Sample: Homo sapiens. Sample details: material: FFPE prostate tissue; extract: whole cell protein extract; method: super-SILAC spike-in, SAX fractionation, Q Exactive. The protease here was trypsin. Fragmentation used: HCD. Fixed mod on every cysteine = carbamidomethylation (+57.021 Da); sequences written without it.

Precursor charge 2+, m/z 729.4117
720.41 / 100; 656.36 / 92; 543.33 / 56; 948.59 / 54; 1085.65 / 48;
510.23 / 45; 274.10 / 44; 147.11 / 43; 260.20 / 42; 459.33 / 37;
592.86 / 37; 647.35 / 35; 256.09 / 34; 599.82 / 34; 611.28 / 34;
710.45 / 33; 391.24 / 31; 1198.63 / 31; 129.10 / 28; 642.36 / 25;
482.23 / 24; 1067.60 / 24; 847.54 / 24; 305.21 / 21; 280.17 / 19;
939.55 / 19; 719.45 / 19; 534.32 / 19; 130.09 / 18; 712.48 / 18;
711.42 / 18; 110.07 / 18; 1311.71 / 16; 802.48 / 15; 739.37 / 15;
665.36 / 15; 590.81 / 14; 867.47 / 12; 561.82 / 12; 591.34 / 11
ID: GSEVHTKKTVMIK (confidence 0.99)
Modified residues: none; Elemental formula: C63H112N18O19S; Calculated mass: 1456.8072 Da; Matched intensity: 78%; Source protein: Desmin (DES, P17661); Protein's organism: Homo sapiens; Neutral mass: 1456.809 Da
Ions assigned:
720.41 / 100 <precursor-18^2>; 656.36 / 92 <b12^2>; 543.33 / 56 <y9^2>; 948.59 / 54 <y8>; 1085.65 / 48 <y9>;
510.23 / 45 <b5>; 274.10 / 44 <b3>; 147.11 / 43 <y1>; 260.20 / 42 <y2>; 459.33 / 37 <n/a>;
592.86 / 37 <y10^2>; 647.35 / 35 <b12-18^2>; 256.09 / 34 <b3-18>; 599.82 / 34 <b11^2>; 611.28 / 34 <b6>;
710.45 / 33 <n/a>; 391.24 / 31 <y3>; 1198.63 / 31 <b11>; 129.10 / 28 <y1-18>; 642.36 / 25 <n/a>;
482.23 / 24 <a5>; 1067.60 / 24 <n/a>; 847.54 / 24 <y7>; 305.21 / 21 <n/a>; 280.17 / 19 <n/a>;
939.55 / 19 <n/a>; 719.45 / 19 <y6>; 534.32 / 19 <y9-18^2>; 130.09 / 18 <y1-17>; 712.48 / 18 <n/a>;
711.42 / 18 <n/a>; 110.07 / 18 <immonium H>; 1311.71 / 16 <b12>; 802.48 / 15 <n/a>; 739.37 / 15 <b7>;
665.36 / 15 <n/a>; 590.81 / 14 <b11-18^2>; 867.47 / 12 <b8>; 561.82 / 12 <n/a>; 591.34 / 11 <n/a>